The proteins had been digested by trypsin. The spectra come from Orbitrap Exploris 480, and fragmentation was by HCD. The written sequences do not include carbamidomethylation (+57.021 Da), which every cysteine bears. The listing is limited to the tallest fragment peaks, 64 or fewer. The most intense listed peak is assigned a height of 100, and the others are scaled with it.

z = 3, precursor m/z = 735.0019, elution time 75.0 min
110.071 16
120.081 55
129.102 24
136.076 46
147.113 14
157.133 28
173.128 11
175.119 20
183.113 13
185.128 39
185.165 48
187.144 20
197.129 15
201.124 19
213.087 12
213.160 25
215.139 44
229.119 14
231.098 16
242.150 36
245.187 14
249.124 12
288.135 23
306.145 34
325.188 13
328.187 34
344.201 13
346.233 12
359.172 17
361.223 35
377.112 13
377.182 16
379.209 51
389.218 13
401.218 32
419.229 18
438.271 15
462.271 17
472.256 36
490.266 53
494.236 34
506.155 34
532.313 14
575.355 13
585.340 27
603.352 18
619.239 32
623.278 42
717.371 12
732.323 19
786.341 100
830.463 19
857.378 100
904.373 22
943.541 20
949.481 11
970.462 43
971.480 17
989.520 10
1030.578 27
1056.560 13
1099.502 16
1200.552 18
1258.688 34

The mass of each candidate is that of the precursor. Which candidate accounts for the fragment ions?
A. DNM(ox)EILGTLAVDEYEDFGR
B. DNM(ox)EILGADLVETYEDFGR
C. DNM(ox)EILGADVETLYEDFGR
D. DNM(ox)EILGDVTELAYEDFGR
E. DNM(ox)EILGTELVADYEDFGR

D, sequence DNM(ox)EILGDVTELAYEDFGR. Matching the b and y ions to the spectrum gives 9 for A, 9 for B, 9 for C, 14 for D and 9 for E.

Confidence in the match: 99%
Peaks accounted for: 786.341 y6+, 857.378 y7+, 120.081 imm. F, 379.209 y3+, 136.076 imm. Y, 970.462 y8+, 623.278 y5+, 494.236 y4+, 506.155 b4+, 619.239 b5+, 904.373 b8+, 175.119 y1+, 732.323 b6+, 1200.552 y10+, 1099.502 y9+, 377.112 b3+
Another precursor seems to contribute: VIDLSLIENVIDK (2+), giving 147.113 y1+, 213.160 b2+, 328.187 b3+, 830.463 y7+, 943.541 y8+, 1030.578 y9+, 1258.688 y11+